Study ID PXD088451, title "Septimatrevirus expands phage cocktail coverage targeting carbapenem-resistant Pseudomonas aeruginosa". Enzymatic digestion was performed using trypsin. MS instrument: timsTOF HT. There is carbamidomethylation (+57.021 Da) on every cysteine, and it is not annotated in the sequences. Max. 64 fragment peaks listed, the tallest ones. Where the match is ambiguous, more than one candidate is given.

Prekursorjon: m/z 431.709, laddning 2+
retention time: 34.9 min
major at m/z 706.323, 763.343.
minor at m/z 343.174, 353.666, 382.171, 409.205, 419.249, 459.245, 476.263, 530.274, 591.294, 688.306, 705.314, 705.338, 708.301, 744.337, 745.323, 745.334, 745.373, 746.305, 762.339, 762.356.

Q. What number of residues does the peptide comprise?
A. 8 residues long.

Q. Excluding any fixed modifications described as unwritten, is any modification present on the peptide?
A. Affirmative: deamidation on N3.

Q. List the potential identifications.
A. VGN(deam)DGIMR
Probability: 99%
Also possible: n/a

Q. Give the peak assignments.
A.
353.666: y(6)(2+)
382.171: y(7)(2+)
419.249: y(3)
459.245: y(4)-NH3
476.263: y(4)
591.294: y(5)
688.306: b(7)
706.323: y(6)
745.334: y(7)-H2O
746.305: y(7)-NH3
763.343: y(7)